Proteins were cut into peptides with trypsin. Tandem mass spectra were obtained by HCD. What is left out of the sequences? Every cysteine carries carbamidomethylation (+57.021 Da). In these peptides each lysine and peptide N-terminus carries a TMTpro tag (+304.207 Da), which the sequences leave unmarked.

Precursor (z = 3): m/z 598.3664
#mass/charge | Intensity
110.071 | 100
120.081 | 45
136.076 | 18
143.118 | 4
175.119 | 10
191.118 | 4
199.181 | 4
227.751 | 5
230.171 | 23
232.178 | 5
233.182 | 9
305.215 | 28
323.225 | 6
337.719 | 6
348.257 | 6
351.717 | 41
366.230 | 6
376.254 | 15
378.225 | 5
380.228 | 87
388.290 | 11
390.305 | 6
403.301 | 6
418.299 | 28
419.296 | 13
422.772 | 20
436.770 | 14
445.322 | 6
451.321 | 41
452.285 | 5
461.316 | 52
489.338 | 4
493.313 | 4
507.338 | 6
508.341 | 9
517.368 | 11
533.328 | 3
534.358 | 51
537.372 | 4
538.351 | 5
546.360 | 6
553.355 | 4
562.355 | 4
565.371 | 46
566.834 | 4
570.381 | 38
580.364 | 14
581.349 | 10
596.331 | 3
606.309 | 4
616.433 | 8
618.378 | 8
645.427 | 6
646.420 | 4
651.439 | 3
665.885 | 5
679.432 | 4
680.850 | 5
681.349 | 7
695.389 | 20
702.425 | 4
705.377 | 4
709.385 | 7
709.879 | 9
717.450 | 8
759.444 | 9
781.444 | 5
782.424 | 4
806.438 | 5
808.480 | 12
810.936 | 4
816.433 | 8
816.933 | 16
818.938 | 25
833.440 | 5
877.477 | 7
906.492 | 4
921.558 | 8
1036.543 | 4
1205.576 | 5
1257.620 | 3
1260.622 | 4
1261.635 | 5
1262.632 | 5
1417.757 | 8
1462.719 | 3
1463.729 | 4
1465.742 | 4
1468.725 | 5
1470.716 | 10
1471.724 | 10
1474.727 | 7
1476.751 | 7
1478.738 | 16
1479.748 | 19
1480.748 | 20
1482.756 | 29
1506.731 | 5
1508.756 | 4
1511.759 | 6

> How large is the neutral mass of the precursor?
Taking the proton mass 1.00728 off the m/z and then multiplying by 3 gives 1792.077 Da.

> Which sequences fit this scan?
- IFHGILIDEK | 0.99

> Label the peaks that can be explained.
| m/z | ion |
|---|---|
| 110.071 | Imm-H |
| 120.081 | Imm-F |
| 305.215 | tag ion |
| 351.717 | b(3)^2+ |
| 380.228 | b(4)^2+ |
| 390.305 | a(1) |
| 418.299 | b(1) |
| 436.770 | b(5)^2+ |
| 451.321 | y(1) |
| 493.313 | b(6)^2+ |
| 537.372 | a(2) |
| 562.355 | y(2)-H2O |
| 565.371 | b(2) |
| 580.364 | y(2) |
| 695.389 | y(3) |
| 702.425 | b(3) |
| 759.444 | b(4) |
| 808.480 | y(4) |
| 921.558 | y(5) |

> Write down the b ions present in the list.
b1, b2, b3, b4, b5 and b6.

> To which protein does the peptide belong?
Tyrosine-protein kinase RYK (RYK, P34925), residues 344 to 353.